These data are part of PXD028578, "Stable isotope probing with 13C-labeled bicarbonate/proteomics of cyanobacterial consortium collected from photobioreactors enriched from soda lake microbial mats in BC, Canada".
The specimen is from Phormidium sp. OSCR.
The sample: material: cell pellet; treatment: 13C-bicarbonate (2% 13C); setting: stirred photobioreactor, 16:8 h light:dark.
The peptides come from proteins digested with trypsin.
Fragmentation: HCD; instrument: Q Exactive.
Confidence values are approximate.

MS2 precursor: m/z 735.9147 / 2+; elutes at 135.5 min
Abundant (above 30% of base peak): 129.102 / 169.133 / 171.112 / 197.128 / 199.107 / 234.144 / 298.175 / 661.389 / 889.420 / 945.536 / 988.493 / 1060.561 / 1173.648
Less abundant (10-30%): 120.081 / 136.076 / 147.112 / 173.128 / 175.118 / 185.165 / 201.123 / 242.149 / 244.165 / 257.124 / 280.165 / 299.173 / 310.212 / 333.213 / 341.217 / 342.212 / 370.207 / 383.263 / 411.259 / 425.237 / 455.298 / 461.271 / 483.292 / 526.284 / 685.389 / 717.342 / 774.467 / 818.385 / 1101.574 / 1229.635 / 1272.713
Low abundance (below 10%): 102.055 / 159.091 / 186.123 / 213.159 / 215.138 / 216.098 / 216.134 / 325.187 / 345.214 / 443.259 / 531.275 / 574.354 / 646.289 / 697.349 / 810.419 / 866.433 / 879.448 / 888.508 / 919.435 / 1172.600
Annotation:
  298.175 b3
  1060.561 y10
  1173.648 y11
  199.107 b2
  171.112 a2
  945.536 y9
  234.144 y2
  197.128 internal-PV
  661.389 y6
  129.102 y1-H2O
  169.133 internal-PV-CO
  1272.713 y12
  526.284 b5
  310.212 internal-PVL
  242.149 internal-LQ
  411.259 b4
  333.213 y3
  280.165 b3-H2O
  461.271 y4
  147.112 y1
  185.165 internal-VL-CO
  685.389 y13²⁺
  201.123 internal-IS
  425.237 internal-PVLD
  173.128 internal-IS-CO
  383.263 a4
  774.467 y7
  341.217 internal-LQV
  574.354 y5
  888.508 y8
  879.448 b9-H2O
  216.134 y2-H2O
  213.159 internal-VL
  443.259 y4-H2O
  697.349 b7
Top hit: TPVLDGNISLQVSK
Estimated probability: 99%
Chemical formula: C64H111N17O22
Precursor mass error: +4.0 ppm
Bond coverage: 13 of 13
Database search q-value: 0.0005